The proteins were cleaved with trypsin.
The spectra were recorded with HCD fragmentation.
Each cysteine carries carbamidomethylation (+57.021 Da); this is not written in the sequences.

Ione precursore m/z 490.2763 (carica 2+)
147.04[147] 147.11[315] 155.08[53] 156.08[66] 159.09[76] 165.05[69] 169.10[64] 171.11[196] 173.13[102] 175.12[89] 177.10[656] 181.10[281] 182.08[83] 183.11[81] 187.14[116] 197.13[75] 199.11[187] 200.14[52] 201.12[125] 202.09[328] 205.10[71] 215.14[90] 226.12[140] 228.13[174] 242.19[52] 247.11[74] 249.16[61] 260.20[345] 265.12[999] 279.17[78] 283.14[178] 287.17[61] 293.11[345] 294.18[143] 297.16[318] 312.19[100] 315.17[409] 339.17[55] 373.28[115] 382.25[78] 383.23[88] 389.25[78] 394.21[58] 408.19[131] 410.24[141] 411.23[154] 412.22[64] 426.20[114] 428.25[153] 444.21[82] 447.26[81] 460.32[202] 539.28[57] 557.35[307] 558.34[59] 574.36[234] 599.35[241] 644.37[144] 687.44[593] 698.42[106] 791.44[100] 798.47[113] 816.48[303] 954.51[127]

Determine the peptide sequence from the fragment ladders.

The neutral mass of the precursor (m/z 490.2763, 2+) is 978.538 Da.

y series, read from the C-terminus, beginning at water plus a proton (19.018):
y1 147.11: +128.09 = K
y2 260.20: +113.09 = L/I
y3 373.28: +113.08 = L/I
y4 460.32: +87.04 = S
y5 574.36: +114.04 = N
y6 687.44: +113.08 = L/I
y7 816.48: +129.04 = E
From the final y ion to the whole peptide (MH+): 163.07 = Y

With a calculated mass of 978.539 Da, YELNSLLK is the matched peptide. These steps cannot tell L from I.

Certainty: 99%
Explained peaks: 147.11 y_1; 242.19 y_2-H2O; 260.20 y_2; 265.12 a_2; 293.11 b_2; 297.16 int. LNS-H2O; 315.17 int. LNS; 373.28 y_3; 428.25 int. LNSL; 444.21 int. ELNS; 460.32 y_4; 574.36 y_5; 687.44 y_6; 798.47 y_7-H2O; 816.48 y_7
Probably co-isolated: GFPTIYFSPANKK, charge 3, m/z 490.60; its peaks: 205.10 b_2; 389.25 y_3; 557.35 y_5; 644.37 y_6; 791.44 y_7; 954.51 y_8